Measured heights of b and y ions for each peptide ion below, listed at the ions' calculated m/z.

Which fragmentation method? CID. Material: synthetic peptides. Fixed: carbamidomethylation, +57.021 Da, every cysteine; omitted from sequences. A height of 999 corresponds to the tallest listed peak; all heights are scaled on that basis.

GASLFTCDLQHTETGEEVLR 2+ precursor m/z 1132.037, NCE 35
387.271	60	y(3)
476.250	40	b(5)
516.314	180	y(4)
615.782	20	b(11)^2+
645.357	50	y(5)
666.306	10	b(12)^2+
702.378	170	y(6)
706.362	50	y(12)^2+
730.827	30	b(13)^2+
737.329	30	b(7)
763.876	30	y(13)^2+
781.351	10	b(14)^2+
803.426	380	y(7)
843.891	60	y(14)^2+
852.356	110	b(8)
874.383	40	b(16)^2+
894.415	130	y(15)^2+
932.468	330	y(8)
965.440	70	b(9)
967.949	170	y(16)^2+
1024.491	110	y(17)^2+
1033.516	649	y(9)
1068.007	310	y(18)^2+
1093.498	110	b(10)
1103.526	100	y(19)^2+
1170.575	999	y(10)
1230.557	260	b(11)
1298.634	400	y(11)
1331.605	200	b(12)
1411.718	410	y(12)
1460.647	180	b(13)
1526.745	190	y(13)
1561.695	80	b(14)
1686.775	100	y(14)
1747.759	70	b(16)
1787.823	170	y(15)
1876.802	50	b(17)
1934.891	60	y(16)
1975.870	30	b(18)

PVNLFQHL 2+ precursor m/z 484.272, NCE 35
197.128	250	b(2)
269.161	150	y(2)
311.171	190	b(3)
386.211	10	y(6)^2+
397.219	80	y(3)
418.724	440	b(7)^2+
424.255	150	b(4)
435.745	20	y(7)^2+
544.288	330	y(4)
571.324	60	b(5)
657.372	170	y(5)
699.382	100	b(6)
771.415	999	y(6)
836.441	60	b(7)
870.483	90	y(7)

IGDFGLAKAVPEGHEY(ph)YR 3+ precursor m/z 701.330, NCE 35
286.140	92	b(3)
338.182	23	y(2)
355.631	11	y(4)^2+
424.160	161	y(5)^2+
433.208	34	b(4)
437.245	11	b(9)^2+
452.671	276	y(6)^2+
490.230	80	b(5)
517.192	34	y(7)^2+
535.306	23	b(11)^2+
565.719	999	y(8)^2+
581.212	184	y(3)
603.314	69	b(6)
615.253	172	y(9)^2+
628.338	23	b(13)^2+
650.772	207	y(10)^2+
674.351	92	b(7)
710.255	172	y(4)
714.819	172	y(11)^2+
750.338	310	y(12)^2+
761.388	46	b(15)^2+
802.446	69	b(8)
806.880	195	y(13)^2+
835.390	310	y(14)^2+
847.313	69	y(5)
873.483	115	b(9)
882.903	23	b(16)^2+
904.335	184	y(6)
908.925	115	y(15)^2+
964.435	23	b(17)^2+
966.438	138	y(16)^2+
972.551	402	b(10)
994.949	322	y(17)^2+
1033.377	46	y(7)
1130.430	413	y(8)
1198.647	69	b(12)
1229.499	34	y(9)
1255.668	34	b(13)
1300.536	23	y(10)

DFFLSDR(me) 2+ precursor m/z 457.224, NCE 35
189.135	10	y(1)
263.103	490	b(2)
304.162	60	y(2)
326.177	110	y(5)^2+
391.194	549	y(3)
399.711	20	y(6)^2+
410.171	440	b(3)
504.278	649	y(4)
523.255	250	b(4)
610.287	30	b(5)
651.346	999	y(5)

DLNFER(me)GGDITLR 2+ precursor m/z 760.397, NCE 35
288.203	20	y(2)
343.161	30	b(3)
389.251	40	y(3)
451.264	220	y(8)^2+
452.220	10	b(8)^2+
490.230	20	b(4)
502.335	999	y(4)
515.786	10	y(9)^2+
589.320	30	y(10)^2+
616.799	20	b(11)^2+
617.362	30	y(5)
619.272	20	b(5)
646.341	70	y(11)^2+
674.383	50	y(6)
702.883	769	y(12)^2+
731.405	230	y(7)
789.389	40	b(6)
846.410	10	b(7)
903.432	120	b(8)
1018.459	919	b(9)
1131.543	60	b(10)
1232.591	50	b(11)
1345.675	90	b(12)

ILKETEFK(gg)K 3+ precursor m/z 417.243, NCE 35
227.175	60	b(2)
268.663	40	y(3)^2+
357.705	90	b(6)^2+
383.708	10	y(5)^2+
389.251	60	y(2)
431.239	10	b(7)^2+
484.313	70	b(4)
512.277	689	y(7)^2+
536.319	140	y(3)
568.819	999	y(8)^2+
585.361	10	b(5)
665.362	10	y(4)
714.403	20	b(6)
895.452	10	y(6)

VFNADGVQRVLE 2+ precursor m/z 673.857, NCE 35
247.144	20	b(2)
261.145	130	y(2)
360.213	30	y(3)
361.187	40	b(3)
432.224	50	b(4)
458.248	10	y(8)^2+
493.767	10	y(9)^2+
494.254	200	b(9)^2+
516.314	130	y(4)
543.788	569	b(10)^2+
547.251	80	b(5)
550.788	170	y(10)^2+
600.330	999	b(11)^2+
604.273	20	b(6)
624.323	60	y(11)^2+
644.373	150	y(5)
703.341	50	b(7)
743.441	30	y(6)
800.462	130	y(7)
831.400	60	b(8)
915.489	110	y(8)
986.527	60	y(9)
987.501	140	b(9)
1086.569	390	b(10)
1100.569	110	y(10)
1199.653	50	b(11)